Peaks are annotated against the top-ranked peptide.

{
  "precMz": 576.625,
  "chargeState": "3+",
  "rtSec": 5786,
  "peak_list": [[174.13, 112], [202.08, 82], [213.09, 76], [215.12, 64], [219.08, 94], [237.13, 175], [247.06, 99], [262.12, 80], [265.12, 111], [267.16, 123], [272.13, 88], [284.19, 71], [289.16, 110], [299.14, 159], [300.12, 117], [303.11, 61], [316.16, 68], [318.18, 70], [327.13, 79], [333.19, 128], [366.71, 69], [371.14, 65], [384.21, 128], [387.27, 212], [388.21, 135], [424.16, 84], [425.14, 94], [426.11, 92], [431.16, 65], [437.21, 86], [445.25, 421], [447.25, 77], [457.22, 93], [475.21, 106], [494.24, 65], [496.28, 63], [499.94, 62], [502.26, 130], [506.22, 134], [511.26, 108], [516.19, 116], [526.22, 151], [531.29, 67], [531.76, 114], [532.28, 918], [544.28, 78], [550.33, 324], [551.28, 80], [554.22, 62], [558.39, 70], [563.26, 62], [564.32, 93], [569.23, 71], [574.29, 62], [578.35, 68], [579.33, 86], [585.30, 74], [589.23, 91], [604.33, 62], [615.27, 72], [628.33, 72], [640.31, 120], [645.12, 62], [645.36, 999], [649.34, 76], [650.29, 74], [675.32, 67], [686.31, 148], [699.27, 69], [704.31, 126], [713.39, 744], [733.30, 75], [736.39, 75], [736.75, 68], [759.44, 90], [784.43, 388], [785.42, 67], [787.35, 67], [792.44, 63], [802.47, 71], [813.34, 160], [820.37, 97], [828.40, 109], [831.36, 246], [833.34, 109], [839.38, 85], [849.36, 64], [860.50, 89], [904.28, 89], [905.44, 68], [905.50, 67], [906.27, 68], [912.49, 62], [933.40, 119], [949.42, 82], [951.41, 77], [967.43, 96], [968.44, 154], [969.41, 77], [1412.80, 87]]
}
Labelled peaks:
y3+ +LVR	387.27
y4+ +Y	550.33
y5+ +Y	713.39
y6+ +A	784.43
b3+ +SPD	300.12
b4+ +M	431.16
b6+ +LA	615.27
b8+ +TD	831.36
y4-NH3++	267.16
y6-NH3++	384.21
b8-H2O+	813.34
a3+	272.13
Rank 1: SPDMLATDLAYYLVR 0.99
Modifications: none
Formula: C78H122N18O24S
Share of listed intensity explained: 21%
Bonds covered: 8 of 14
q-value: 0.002
Protein: Argininosuccinate lyase (Asl, P20673)
Location: 365-379
Neutral mass: 1726.853 Da
Cleavage: one end was not made by the enzyme
Stretches of unproven order: S1-D3, L5-A6, T7-D8, L13-R15

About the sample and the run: The sample was obtained from Rattus norvegicus. The sample: strain: Sprague-Dawley; material: liver tissue. The protease used was trypsin. The spectra were recorded on impact II.